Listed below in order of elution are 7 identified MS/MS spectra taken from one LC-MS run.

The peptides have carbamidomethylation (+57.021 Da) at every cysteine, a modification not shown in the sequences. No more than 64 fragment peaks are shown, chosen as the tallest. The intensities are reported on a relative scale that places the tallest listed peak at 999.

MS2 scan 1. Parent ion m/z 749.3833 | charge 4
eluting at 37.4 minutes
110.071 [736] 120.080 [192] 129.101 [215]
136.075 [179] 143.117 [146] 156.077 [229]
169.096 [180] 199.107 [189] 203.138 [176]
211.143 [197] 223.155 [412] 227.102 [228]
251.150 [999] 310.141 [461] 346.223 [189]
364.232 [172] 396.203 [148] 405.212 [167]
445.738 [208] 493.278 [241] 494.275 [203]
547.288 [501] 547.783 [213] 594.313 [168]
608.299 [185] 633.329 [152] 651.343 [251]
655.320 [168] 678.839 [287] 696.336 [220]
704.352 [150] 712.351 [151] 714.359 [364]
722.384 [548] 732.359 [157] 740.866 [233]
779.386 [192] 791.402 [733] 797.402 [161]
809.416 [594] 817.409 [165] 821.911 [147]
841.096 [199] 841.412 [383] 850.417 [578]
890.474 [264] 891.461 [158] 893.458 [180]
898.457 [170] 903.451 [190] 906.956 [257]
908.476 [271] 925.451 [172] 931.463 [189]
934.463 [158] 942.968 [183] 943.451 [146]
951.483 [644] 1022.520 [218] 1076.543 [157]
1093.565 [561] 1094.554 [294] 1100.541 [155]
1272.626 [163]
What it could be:
1. HLLETGASVNAPPDPCKQSPVHLAAGSGLA (probable)
Mods: only the fixed ones; Intensity explained: 57%
Fragment assignments:
110.071 [736][immonium H] 120.080 [192][none] 129.101 [215][none]
136.075 [179][none] 143.117 [146][none] 156.077 [229][none]
169.096 [180][int AP] 199.107 [189][none] 203.138 [176][y2]
211.143 [197][none] 223.155 [412][a2] 227.102 [228][none]
251.150 [999][b2] 310.141 [461][int PPD] 346.223 [189][b3-H2O]
364.232 [172][b3] 396.203 [148][b8-H2O²⁺] 405.212 [167][b8²⁺]
445.738 [208][b9-H2O²⁺] 493.278 [241][b4] 494.275 [203][none]
547.288 [501][b11²⁺] 547.783 [213][none] 594.313 [168][b5]
608.299 [185][none] 633.329 [152][b6-H2O] 651.343 [251][b6]
655.320 [168][none] 678.839 [287][none] 696.336 [220][y21³⁺]
704.352 [150][none] 712.351 [151][none] 714.359 [364][none]
722.384 [548][b7] 732.359 [157][none] 740.866 [233][none]
779.386 [192][b22³⁺] 791.402 [733][b8-H2O] 797.402 [161][none]
809.416 [594][b8] 817.409 [165][none] 821.911 [147][none]
841.096 [199][none] 841.412 [383][none] 850.417 [578][none]
890.474 [264][b9-H2O] 891.461 [158][none] 893.458 [180][none]
898.457 [170][none] 903.451 [190][none] 906.956 [257][none]
908.476 [271][b9] 925.451 [172][none] 931.463 [189][b28³⁺]
934.463 [158][none] 942.968 [183][y19-NH3²⁺] 943.451 [146][none]
951.483 [644][y19²⁺] 1022.520 [218][b10] 1076.543 [157][b11-NH3]
1093.565 [561][b11] 1094.554 [294][none] 1100.541 [155][none]
1272.626 [163][none]

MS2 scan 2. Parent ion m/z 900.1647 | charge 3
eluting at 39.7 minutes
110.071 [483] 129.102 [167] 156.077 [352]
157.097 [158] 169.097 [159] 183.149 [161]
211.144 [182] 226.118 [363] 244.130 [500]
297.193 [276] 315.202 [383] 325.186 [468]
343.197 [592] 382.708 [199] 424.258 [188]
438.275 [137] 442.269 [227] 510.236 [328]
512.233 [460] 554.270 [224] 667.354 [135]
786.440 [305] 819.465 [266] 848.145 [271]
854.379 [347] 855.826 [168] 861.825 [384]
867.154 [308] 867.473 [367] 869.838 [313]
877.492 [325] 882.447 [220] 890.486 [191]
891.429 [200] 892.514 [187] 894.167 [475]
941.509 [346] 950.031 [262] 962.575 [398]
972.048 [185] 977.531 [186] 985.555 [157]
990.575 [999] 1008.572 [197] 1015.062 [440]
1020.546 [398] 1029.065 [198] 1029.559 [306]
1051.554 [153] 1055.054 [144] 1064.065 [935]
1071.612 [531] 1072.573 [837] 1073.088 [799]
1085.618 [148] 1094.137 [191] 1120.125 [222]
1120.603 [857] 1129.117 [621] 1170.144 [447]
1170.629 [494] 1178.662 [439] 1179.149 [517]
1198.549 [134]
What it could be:
1. VGSVVLSSAPALRPRLGPCLRPPPSD (probable)
Mods: only the fixed ones; Intensity explained: 50%
Fragment assignments:
110.071 [483][none] 129.102 [167][a2] 156.077 [352][none]
157.097 [158][b2] 169.097 [159][int AP] 183.149 [161][none]
211.144 [182][none] 226.118 [363][b3-H2O] 244.130 [500][b3]
297.193 [276][none] 315.202 [383][a4] 325.186 [468][b4-H2O]
343.197 [592][b4] 382.708 [199][y7-NH3²⁺] 424.258 [188][b5-H2O]
438.275 [137][none] 442.269 [227][b5] 510.236 [328][none]
512.233 [460][y5] 554.270 [224][none] 667.354 [135][none]
786.440 [305][none] 819.465 [266][none] 848.145 [271][y24³⁺]
854.379 [347][none] 855.826 [168][none] 861.825 [384][none]
867.154 [308][none] 867.473 [367][none] 869.838 [313][none]
877.492 [325][none] 882.447 [220][none] 890.486 [191][none]
891.429 [200][none] 892.514 [187][none] 894.167 [475][prec-H2O³⁺]
941.509 [346][y17-NH3²⁺] 950.031 [262][y17²⁺] 962.575 [398][none]
972.048 [185][none] 977.531 [186][none] 985.555 [157][y18²⁺]
990.575 [999][none] 1008.572 [197][none] 1015.062 [440][none]
1020.546 [398][y19-NH3²⁺] 1029.065 [198][y19²⁺] 1029.559 [306][y19²⁺ isotope]
1051.554 [153][none] 1055.054 [144][none] 1064.065 [935][y20-NH3²⁺]
1071.612 [531][none] 1072.573 [837][y20²⁺] 1073.088 [799][none]
1085.618 [148][b21-NH3²⁺] 1094.137 [191][b21²⁺] 1120.125 [222][y21-H2O²⁺]
1120.603 [857][y21-NH3²⁺] 1129.117 [621][y21²⁺] 1170.144 [447][y22-NH3²⁺]
1170.629 [494][none] 1178.662 [439][y22²⁺] 1179.149 [517][none]
1198.549 [134][none]

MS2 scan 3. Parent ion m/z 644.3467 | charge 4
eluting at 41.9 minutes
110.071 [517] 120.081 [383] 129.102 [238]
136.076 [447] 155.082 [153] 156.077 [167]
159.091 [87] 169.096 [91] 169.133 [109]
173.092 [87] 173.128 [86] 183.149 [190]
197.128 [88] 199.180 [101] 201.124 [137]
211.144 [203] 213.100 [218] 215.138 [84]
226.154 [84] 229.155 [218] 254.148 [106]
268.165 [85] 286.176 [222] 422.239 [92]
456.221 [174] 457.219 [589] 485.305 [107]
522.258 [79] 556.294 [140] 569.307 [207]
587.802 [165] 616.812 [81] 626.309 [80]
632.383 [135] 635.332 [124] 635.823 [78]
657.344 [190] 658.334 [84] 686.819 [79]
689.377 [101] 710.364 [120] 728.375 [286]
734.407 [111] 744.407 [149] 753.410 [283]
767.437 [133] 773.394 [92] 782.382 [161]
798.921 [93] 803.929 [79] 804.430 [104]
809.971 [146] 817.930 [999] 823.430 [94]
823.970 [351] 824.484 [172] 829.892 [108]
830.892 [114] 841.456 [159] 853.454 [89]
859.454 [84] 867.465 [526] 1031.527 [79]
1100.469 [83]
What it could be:
1. KGVPLQLTAAHSSSQEVLATVPFHG (probable)
Mods: none; Intensity explained: 57%
Fragment assignments:
110.071 [517][immonium H] 120.081 [383][immonium F] 129.102 [238][none]
136.076 [447][none] 155.082 [153][int TA-H2O] 156.077 [167][none]
159.091 [87][none] 169.096 [91][b2-NH3] 169.133 [109][int VP-CO]
173.092 [87][int TA] 173.128 [86][int TV-CO] 183.149 [190][int PL-CO]
197.128 [88][int VP] 199.180 [101][none] 201.124 [137][int TV]
211.144 [203][int PL] 213.100 [218][y2] 215.138 [84][int LT]
226.154 [84][none] 229.155 [218][none] 254.148 [106][none]
268.165 [85][b3-NH3] 286.176 [222][int LTA] 422.239 [92][none]
456.221 [174][none] 457.219 [589][y4] 485.305 [107][none]
522.258 [79][none] 556.294 [140][y5] 569.307 [207][none]
587.802 [165][none] 616.812 [81][none] 626.309 [80][none]
632.383 [135][none] 635.332 [124][none] 635.823 [78][none]
657.344 [190][y6] 658.334 [84][none] 686.819 [79][none]
689.377 [101][b14²⁺] 710.364 [120][y7-H2O] 728.375 [286][y7]
734.407 [111][none] 744.407 [149][b15-H2O²⁺] 753.410 [283][b15²⁺]
767.437 [133][none] 773.394 [92][none] 782.382 [161][none]
798.921 [93][none] 803.929 [79][none] 804.430 [104][none]
809.971 [146][none] 817.930 [999][b16²⁺] 823.430 [94][y8-H2O]
823.970 [351][none] 824.484 [172][none] 829.892 [108][none]
830.892 [114][none] 841.456 [159][y8] 853.454 [89][none]
859.454 [84][none] 867.465 [526][b17²⁺] 1031.527 [79][y20-H2O²⁺]
1100.469 [83][none]

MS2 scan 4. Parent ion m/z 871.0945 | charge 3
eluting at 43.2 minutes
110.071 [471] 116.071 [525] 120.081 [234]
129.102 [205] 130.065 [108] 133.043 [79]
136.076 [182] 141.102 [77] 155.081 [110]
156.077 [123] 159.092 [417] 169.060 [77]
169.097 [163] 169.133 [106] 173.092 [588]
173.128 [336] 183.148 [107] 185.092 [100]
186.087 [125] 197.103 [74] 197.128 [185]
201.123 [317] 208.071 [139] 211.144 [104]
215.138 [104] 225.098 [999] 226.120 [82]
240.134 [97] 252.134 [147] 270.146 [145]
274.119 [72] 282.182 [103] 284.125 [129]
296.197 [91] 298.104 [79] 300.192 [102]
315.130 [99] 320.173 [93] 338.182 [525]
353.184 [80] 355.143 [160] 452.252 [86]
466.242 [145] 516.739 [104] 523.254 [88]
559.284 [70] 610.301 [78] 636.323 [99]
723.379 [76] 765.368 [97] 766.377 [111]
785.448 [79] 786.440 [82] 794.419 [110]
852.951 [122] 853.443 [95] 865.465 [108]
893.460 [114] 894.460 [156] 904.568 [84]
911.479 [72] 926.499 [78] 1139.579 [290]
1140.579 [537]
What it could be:
1. SHLQGSLAALGEARGGGAAFSWGQEGP (probable)
Mods: none; Intensity explained: 54%
Fragment assignments:
110.071 [471][immonium H] 116.071 [525][y1] 120.081 [234][immonium F]
129.102 [205][none] 130.065 [108][none] 133.043 [79][none]
136.076 [182][none] 141.102 [77][none] 155.081 [110][y2-H2O]
156.077 [123][none] 159.092 [417][immonium W] 169.060 [77][none]
169.097 [163][none] 169.133 [106][none] 173.092 [588][y2]
173.128 [336][int SL-CO] 183.148 [107][none] 185.092 [100][none]
186.087 [125][int QG] 197.103 [74][a2] 197.128 [185][none]
201.123 [317][int SL] 208.071 [139][none] 211.144 [104][none]
215.138 [104][none] 225.098 [999][b2] 226.120 [82][none]
240.134 [97][none] 252.134 [147][none] 270.146 [145][none]
274.119 [72][int SW] 282.182 [103][none] 284.125 [129][y3-H2O]
296.197 [91][none] 298.104 [79][none] 300.192 [102][none]
315.130 [99][int GQE] 320.173 [93][b3-H2O] 338.182 [525][b3]
353.184 [80][b7-H2O²⁺] 355.143 [160][none] 452.252 [86][none]
466.242 [145][b4] 516.739 [104][none] 523.254 [88][b5]
559.284 [70][none] 610.301 [78][b6] 636.323 [99][none]
723.379 [76][b7] 765.368 [97][none] 766.377 [111][none]
785.448 [79][none] 786.440 [82][none] 794.419 [110][b8]
852.951 [122][b19²⁺] 853.443 [95][none] 865.465 [108][b9]
893.460 [114][none] 894.460 [156][none] 904.568 [84][none]
911.479 [72][none] 926.499 [78][none] 1139.579 [290][none]
1140.579 [537][none]

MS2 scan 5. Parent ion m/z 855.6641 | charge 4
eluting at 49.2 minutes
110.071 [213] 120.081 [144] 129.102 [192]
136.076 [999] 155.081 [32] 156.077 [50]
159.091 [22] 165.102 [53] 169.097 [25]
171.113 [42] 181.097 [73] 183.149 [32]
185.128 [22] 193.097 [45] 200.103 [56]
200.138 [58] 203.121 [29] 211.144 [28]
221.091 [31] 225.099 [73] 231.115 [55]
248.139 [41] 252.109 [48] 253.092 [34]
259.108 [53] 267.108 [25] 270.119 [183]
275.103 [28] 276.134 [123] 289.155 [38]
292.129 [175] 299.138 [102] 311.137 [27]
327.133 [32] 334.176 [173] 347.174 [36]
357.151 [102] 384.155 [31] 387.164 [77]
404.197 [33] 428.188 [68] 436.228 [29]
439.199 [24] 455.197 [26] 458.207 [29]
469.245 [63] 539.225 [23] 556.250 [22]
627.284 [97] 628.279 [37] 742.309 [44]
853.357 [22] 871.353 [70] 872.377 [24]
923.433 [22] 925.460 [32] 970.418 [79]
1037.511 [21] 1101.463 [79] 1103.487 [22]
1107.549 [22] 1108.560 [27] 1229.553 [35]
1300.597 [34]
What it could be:
1. LGYYQFQAQETLEHNLALAKMVEDAQASHN (probable)
Mods: none; Intensity explained: 76%
Fragment assignments:
110.071 [213][immonium H] 120.081 [144][immonium F] 129.102 [192][none]
136.076 [999][immonium Y] 155.081 [32][none] 156.077 [50][none]
159.091 [22][none] 165.102 [53][none] 169.097 [25][none]
171.113 [42][b2] 181.097 [73][none] 183.149 [32][none]
185.128 [22][int LA] 193.097 [45][int GY-CO] 200.103 [56][int QA]
200.138 [58][int AK] 203.121 [29][int MV-CO] 211.144 [28][none]
221.091 [31][int GY] 225.099 [73][int SH] 231.115 [55][int MV]
248.139 [41][int QF-CO] 252.109 [48][y2-H2O] 253.092 [34][y2-NH3]
259.108 [53][none] 267.108 [25][int EH] 270.119 [183][y2]
275.103 [28][none] 276.134 [123][int QF] 289.155 [38][none]
292.129 [175][int YQ] 299.138 [102][int YY-CO] 311.137 [27][none]
327.133 [32][int YY] 334.176 [173][b3] 347.174 [36][int FQA]
357.151 [102][y3] 384.155 [31][int GYY] 387.164 [77][none]
404.197 [33][none] 428.188 [68][y4] 436.228 [29][int HNLA]
439.199 [24][int YQF] 455.197 [26][none] 458.207 [29][none]
469.245 [63][none] 539.225 [23][y5-NH3] 556.250 [22][y5]
627.284 [97][y6] 628.279 [37][none] 742.309 [44][y7]
853.357 [22][none] 871.353 [70][y8] 872.377 [24][none]
923.433 [22][none] 925.460 [32][none] 970.418 [79][y9]
1037.511 [21][y19-NH3²⁺] 1101.463 [79][y10] 1103.487 [22][none]
1107.549 [22][none] 1108.560 [27][none] 1229.553 [35][y11]
1300.597 [34][y12]

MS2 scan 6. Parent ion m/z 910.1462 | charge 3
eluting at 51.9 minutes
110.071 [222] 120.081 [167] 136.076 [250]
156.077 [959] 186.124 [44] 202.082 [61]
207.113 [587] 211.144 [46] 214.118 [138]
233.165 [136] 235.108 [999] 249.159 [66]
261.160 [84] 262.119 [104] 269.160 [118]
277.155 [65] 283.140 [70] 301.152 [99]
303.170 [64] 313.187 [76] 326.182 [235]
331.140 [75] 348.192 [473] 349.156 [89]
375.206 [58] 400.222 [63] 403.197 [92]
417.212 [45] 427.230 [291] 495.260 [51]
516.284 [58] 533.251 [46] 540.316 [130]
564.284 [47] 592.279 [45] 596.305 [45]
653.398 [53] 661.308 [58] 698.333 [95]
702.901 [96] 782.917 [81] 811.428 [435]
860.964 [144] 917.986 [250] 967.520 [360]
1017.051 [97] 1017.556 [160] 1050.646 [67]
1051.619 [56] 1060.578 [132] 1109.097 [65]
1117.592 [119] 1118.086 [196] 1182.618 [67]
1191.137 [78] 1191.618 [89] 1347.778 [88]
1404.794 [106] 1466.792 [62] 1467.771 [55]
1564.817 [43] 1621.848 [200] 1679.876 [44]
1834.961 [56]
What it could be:
1. AYLFNSVVNVGCGPAEQRLLLTGLH (confident)
Mods: only the fixed ones; Intensity explained: 86%
Fragment assignments:
110.071 [222][immonium H] 120.081 [167][immonium F] 136.076 [250][immonium Y]
156.077 [959][y1] 186.124 [44][none] 202.082 [61][int NS]
207.113 [587][a2] 211.144 [46][none] 214.118 [138][y4²⁺]
233.165 [136][int LF-CO] 235.108 [999][b2] 249.159 [66][int YL-CO]
261.160 [84][int LF] 262.119 [104][int FN] 269.160 [118][y2]
277.155 [65][int YL] 283.140 [70][int NSV-H2O] 301.152 [99][int NSV]
303.170 [64][none] 313.187 [76][int VVN] 326.182 [235][y3]
331.140 [75][none] 348.192 [473][b3] 349.156 [89][none]
375.206 [58][none] 400.222 [63][int NSVV] 403.197 [92][none]
417.212 [45][none] 427.230 [291][y4] 495.260 [51][b4]
516.284 [58][none] 533.251 [46][none] 540.316 [130][y5]
564.284 [47][none] 592.279 [45][b5-NH3] 596.305 [45][none]
653.398 [53][y6] 661.308 [58][none] 698.333 [95][none]
702.901 [96][y13²⁺] 782.917 [81][y14²⁺] 811.428 [435][y15²⁺]
860.964 [144][y16²⁺] 917.986 [250][y17²⁺] 967.520 [360][y18²⁺]
1017.051 [97][y19²⁺] 1017.556 [160][y19²⁺ isotope] 1050.646 [67][y9]
1051.619 [56][none] 1060.578 [132][y20²⁺] 1109.097 [65][none]
1117.592 [119][y21²⁺] 1118.086 [196][y21²⁺ isotope] 1182.618 [67][y22-NH3²⁺]
1191.137 [78][none] 1191.618 [89][none] 1347.778 [88][y12]
1404.794 [106][y13] 1466.792 [62][none] 1467.771 [55][none]
1564.817 [43][y14] 1621.848 [200][y15] 1679.876 [44][none]
1834.961 [56][y17]

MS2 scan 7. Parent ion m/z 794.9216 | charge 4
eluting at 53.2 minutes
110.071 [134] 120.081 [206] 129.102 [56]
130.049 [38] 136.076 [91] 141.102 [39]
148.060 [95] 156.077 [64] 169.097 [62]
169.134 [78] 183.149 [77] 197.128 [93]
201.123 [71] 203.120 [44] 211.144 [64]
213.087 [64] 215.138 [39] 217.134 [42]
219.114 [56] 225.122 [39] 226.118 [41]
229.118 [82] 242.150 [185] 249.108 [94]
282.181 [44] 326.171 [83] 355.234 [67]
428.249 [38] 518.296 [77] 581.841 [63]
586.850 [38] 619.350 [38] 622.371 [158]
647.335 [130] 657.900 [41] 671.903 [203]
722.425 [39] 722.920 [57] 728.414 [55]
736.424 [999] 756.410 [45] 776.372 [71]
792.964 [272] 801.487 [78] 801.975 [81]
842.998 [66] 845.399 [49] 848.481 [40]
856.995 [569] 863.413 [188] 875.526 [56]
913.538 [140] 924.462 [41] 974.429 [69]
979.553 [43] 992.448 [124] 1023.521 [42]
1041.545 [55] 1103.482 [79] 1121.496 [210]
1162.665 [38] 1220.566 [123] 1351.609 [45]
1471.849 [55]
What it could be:
1. LQLLNHRPVTAVEIQLMVEESEERLTE (confident)
Mods: none; Intensity explained: 71%
Fragment assignments:
110.071 [134][immonium H] 120.081 [206][none] 129.102 [56][none]
130.049 [38][y1-H2O] 136.076 [91][none] 141.102 [39][none]
148.060 [95][y1] 156.077 [64][none] 169.097 [62][none]
169.134 [78][int PV-CO] 183.149 [77][none] 197.128 [93][int PV]
201.123 [71][int VT] 203.120 [44][none] 211.144 [64][none]
213.087 [64][none] 215.138 [39][int LT] 217.134 [42][none]
219.114 [56][none] 225.122 [39][b2-NH3] 226.118 [41][none]
229.118 [82][int VE] 242.150 [185][b2] 249.108 [94][y2]
282.181 [44][none] 326.171 [83][none] 355.234 [67][b3]
428.249 [38][none] 518.296 [77][y4] 581.841 [63][none]
586.850 [38][b10²⁺] 619.350 [38][none] 622.371 [158][b11²⁺]
647.335 [130][y5] 657.900 [41][none] 671.903 [203][b12²⁺]
722.425 [39][none] 722.920 [57][none] 728.414 [55][none]
736.424 [999][b13²⁺] 756.410 [45][none] 776.372 [71][y6]
792.964 [272][b14²⁺] 801.487 [78][none] 801.975 [81][none]
842.998 [66][none] 845.399 [49][y7-H2O] 848.481 [40][b15-NH3²⁺]
856.995 [569][b15²⁺] 863.413 [188][y7] 875.526 [56][b7]
913.538 [140][b16²⁺] 924.462 [41][none] 974.429 [69][none]
979.553 [43][none] 992.448 [124][y8] 1023.521 [42][none]
1041.545 [55][none] 1103.482 [79][y9-H2O] 1121.496 [210][y9]
1162.665 [38][none] 1220.566 [123][y10] 1351.609 [45][y11]
1471.849 [55][b13]

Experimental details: Sample details: run type: standard. Fragmentation method: HCD. Origin: chemical peptide synthesis.